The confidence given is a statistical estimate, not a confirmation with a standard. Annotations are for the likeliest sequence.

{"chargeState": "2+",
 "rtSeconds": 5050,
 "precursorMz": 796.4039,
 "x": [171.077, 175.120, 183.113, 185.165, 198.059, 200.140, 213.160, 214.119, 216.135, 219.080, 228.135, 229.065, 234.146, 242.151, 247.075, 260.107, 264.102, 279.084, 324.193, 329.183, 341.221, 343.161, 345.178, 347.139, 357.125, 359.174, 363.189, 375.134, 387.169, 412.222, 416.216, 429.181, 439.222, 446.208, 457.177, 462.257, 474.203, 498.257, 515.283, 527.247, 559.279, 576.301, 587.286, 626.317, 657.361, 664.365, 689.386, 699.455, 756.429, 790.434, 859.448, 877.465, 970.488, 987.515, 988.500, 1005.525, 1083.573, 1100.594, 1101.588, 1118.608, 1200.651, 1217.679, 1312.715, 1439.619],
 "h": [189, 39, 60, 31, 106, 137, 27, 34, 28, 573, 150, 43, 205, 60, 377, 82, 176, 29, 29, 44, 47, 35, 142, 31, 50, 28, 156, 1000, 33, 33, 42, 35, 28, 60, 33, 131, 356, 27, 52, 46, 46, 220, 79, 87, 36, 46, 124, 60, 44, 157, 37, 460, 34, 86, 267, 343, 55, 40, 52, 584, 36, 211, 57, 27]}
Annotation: y2 234.146 | y3 363.189 | y4 462.257 | y5 576.301 | y6 689.386 | y7 790.434 | y8 877.465 | y9 1005.525 | y10 1118.608 | y11 1217.679 | b2 247.075 | b3 375.134 | b4 474.203 | b5 587.286 | y2-H2O 216.135 | y3-H2O 345.178 | y5-NH3 559.279 | y8-H2O 859.448 | y9-H2O 987.515 | y9-NH3 988.500 | y10-H2O 1100.594 | y10-NH3 1101.588 | y11-NH3 1200.651 | y12-H2O(2+) 664.365 | b2-H2O 229.065 | b3-H2O 357.125 | b4-NH3 457.177 | a2 219.080 | a3 347.139 | a4 446.208 | int VL-CO 185.165 | int QV-CO 200.140 | int VL 213.160 | int NV 214.119 | int QV 228.135 | int LQ 242.151 | int MQ 260.107 | int LQS 329.183 | int QVL 341.221 | int NVE 343.161 | int MQV 359.174 | int STLN 416.216
Best match: DMQVLQSTLNVESK
Confidence: high, 99%
Modified residues: none
Formula: C66H114N18O25S

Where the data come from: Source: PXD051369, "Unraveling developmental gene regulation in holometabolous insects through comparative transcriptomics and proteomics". Material from Bombyx mori was analysed. Recorded for this sample: material: whole animal; time: pupa, day 3 post-pupation; stage: pupa. Digest: trypsin. Instrument: Orbitrap Exploris 480 (fragmentation by HCD).